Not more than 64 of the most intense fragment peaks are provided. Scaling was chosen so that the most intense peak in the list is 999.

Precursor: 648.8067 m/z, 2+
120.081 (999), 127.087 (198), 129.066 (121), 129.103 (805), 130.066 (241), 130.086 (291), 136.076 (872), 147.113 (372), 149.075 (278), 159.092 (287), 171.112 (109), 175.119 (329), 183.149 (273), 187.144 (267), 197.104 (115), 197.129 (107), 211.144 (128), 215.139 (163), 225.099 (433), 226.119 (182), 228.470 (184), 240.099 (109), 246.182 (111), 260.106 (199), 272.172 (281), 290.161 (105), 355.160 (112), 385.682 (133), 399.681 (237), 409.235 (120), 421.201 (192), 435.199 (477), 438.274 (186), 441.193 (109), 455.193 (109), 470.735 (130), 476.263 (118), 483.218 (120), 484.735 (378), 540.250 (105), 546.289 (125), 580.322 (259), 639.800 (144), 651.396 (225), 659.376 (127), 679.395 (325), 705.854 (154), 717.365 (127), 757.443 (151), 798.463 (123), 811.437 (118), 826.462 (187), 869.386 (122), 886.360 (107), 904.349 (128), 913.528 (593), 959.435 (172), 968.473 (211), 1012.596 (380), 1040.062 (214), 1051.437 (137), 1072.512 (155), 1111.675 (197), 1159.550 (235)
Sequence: HSLSFNDCFVK
Reliability: 99%
Molecular formula: C58H85N15O17S
Precursor mass error: +1.5 ppm
Backbone bonds with an ion: 6 of 10
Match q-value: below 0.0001
Measured neutral mass: 1295.599 Da
Order taken from the database: S4-C8
Marked peaks: 147.113 [y1]; 246.182 [y2]; 959.435 [y8]; 1072.512 [y9]; 1159.550 [y10]; 225.099 [b2]; 904.349 [b8]; 1051.437 [b9]; 129.103 [y1-H2O]; 130.086 [y1-NH3]; 886.360 [b8-H2O]; 197.104 [a2]; 639.800 [precursor-H2O++]; 120.081 [imm. F]

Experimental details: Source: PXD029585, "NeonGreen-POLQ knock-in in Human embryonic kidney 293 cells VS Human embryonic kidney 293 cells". Organism(s): Homo sapiens. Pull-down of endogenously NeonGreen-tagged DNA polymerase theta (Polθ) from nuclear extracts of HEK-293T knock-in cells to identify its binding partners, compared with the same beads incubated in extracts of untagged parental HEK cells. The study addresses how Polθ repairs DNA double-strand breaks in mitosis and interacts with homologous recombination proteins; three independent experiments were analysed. Recorded for this sample: strain: HEK-293T; material: nuclear extract; extract: mNeonGreen-Trap immunoprecipitation. Digestion was done with trypsin. Setup: Orbitrap Exploris 480, HCD.